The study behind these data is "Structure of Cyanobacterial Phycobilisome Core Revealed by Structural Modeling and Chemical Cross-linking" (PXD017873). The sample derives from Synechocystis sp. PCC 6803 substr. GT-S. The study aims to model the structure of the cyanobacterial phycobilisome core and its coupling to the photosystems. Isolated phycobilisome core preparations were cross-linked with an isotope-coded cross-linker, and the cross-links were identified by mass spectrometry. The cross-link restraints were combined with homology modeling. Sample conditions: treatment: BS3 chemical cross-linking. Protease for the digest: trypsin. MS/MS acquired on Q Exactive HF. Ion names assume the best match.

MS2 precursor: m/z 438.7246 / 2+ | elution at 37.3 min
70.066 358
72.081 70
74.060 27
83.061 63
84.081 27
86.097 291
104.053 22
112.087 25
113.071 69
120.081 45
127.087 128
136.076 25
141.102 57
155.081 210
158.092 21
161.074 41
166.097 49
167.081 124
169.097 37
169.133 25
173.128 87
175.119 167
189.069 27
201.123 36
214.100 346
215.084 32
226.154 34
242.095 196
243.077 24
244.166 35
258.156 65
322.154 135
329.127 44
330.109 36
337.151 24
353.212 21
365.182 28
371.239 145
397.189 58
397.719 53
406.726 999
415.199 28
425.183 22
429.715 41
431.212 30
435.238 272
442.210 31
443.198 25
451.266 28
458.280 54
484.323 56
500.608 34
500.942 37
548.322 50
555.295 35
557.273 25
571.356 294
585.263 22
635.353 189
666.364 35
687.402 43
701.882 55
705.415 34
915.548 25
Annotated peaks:
175.119: y1 +R
322.154: y2 +M[+15.9949]
435.238: y3 +L
548.322: y4 +L
329.127: b3 +QMS[-18.0106]
442.210: b4 +L
555.295: b5 +L
158.092: y1-NH3
258.156: y2-CH4SO
371.239: y3-CH4SO
484.323: y4-CH4SO
242.095: b2-H2O
243.077: b2-NH3
425.183: b4-NH3
406.726: precursor-CH4SO^2+
429.715: precursor-H2O^2+
86.097: imm. L/I
104.053: imm. M
112.087: imm. R-NH3
Possible sequences: {"QMS[-18.0106]LLM[+15.9949]R": "speculative"}
Observed mass: 875.435 Da